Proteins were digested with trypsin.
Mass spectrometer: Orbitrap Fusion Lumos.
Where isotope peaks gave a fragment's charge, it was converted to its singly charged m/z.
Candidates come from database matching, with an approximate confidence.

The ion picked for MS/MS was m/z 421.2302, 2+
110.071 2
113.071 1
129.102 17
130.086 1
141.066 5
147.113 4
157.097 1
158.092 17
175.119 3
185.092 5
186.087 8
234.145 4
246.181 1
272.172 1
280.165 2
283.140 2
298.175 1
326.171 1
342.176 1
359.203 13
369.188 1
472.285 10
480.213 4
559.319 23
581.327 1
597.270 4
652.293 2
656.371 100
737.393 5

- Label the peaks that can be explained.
  y1 +R = 175.119, y3 +PS = 359.203, y4 +L = 472.285, y5 +S = 559.319, y5++ = 280.165, y6 +P = 656.371, b2 +NA = 186.087, b3 +P = 283.140, y3-NH3 = 342.176, a2 = 158.092, internal-PS-CO = 157.097, internal-PS = 185.092, internal-PSL = 298.175

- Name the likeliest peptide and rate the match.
  NAPSLPSR
Conf.: very high

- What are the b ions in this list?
  b2 and b3.

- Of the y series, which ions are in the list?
  y1, y3, y4, y5 and y6.